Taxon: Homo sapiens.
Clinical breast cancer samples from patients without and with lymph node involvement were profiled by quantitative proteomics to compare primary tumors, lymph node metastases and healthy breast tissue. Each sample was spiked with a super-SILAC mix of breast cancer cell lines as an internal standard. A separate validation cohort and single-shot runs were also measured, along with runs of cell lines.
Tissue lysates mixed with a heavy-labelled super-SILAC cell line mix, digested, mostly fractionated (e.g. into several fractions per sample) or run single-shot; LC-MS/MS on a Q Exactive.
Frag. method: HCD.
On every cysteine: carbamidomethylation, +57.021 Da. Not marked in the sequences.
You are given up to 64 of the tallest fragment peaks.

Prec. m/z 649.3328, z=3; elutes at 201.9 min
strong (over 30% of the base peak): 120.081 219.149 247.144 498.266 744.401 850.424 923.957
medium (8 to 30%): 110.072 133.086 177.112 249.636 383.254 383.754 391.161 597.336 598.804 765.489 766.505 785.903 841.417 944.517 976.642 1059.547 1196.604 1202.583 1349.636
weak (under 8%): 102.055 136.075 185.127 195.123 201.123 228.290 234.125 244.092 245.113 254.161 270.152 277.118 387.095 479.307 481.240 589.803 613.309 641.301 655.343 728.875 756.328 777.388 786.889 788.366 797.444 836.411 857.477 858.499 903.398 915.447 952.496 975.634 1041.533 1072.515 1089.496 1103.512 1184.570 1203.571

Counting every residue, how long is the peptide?
Number of residues: 16.

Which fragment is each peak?
* 102.055 = imm E
* 110.072 = imm H
* 120.081 = imm F
* 201.123 = internal-SI
* 219.149 = a2
* 244.092 = internal-EN
* 245.113 = y2
* 247.144 = b2
* 249.636 = y4(2+)
* 254.161 = internal-PR
* 277.118 = internal-FE
* 391.161 = internal-FEN
* 481.240 = y4-NH3
* 498.266 = y4
* 589.803 = y10-H2O(2+)
* 597.336 = y5
* 598.804 = y10(2+)
* 655.343 = y11(2+)
* 728.875 = y12(2+)
* 744.401 = y6
* 777.388 = y13-NH3(2+)
* 785.903 = y13(2+)
* 841.417 = y14-H2O(2+)
* 850.424 = y14(2+)
* 857.477 = y7
* 915.447 = y15-NH3(2+)
* 923.957 = y15(2+)
* 944.517 = y8
* 1041.533 = y9-H2O
* 1059.547 = y9
* 1089.496 = b9
* 1184.570 = b10-H2O
* 1196.604 = y10
* 1202.583 = b10
* 1349.636 = b11

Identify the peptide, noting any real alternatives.
VFENFLHN[+0.9840]SIFVPRPE, 0.99